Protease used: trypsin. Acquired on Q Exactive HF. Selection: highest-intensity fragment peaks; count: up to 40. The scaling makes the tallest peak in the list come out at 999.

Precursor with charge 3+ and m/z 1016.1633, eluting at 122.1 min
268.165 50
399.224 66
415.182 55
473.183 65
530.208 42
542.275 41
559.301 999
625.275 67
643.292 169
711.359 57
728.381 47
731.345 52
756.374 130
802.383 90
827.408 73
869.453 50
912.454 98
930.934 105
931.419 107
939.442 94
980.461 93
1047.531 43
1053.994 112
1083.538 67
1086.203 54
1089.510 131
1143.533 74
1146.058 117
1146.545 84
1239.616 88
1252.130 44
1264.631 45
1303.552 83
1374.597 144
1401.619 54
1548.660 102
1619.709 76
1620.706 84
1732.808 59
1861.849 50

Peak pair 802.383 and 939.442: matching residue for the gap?
The gap is 137.059, which matches histidine (H), residue mass 137.059.

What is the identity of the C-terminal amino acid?
Residue: arginine (R).

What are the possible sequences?
IGLDEDILAFVTSANIAC[Carbamidomethyl]GFHAGDPGVMR [confident]

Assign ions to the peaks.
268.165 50 ?
399.224 66 b4
415.182 55 int(GLDE)
473.183 65 int(LDED)
530.208 42 ?
542.275 41 y5-NH3
559.301 999 y5
625.275 67 b6-H2O
643.292 169 b6
711.359 57 ?
728.381 47 a7
731.345 52 y7
756.374 130 b7
802.383 90 y8
827.408 73 ?
869.453 50 b8
912.454 98 ?
930.934 105 y18++
931.419 107 ?
939.442 94 y9
980.461 93 y19++
1047.531 43 ?
1053.994 112 y20++
1083.538 67 ?
1086.203 54 ?
1089.510 131 y21++
1143.533 74 y11
1146.058 117 y22++
1146.545 84 ?
1239.616 88 ?
1252.130 44 ?
1264.631 45 ?
1303.552 83 y12
1374.597 144 y13
1401.619 54 ?
1548.660 102 ?
1619.709 76 ?
1620.706 84 ?
1732.808 59 ?
1861.849 50 ?

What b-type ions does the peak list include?
b4, b6, b7 and b8.

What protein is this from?
5-oxoprolinase subunit A (pxpA, A0ABM5M4J7), residues 19 to 47.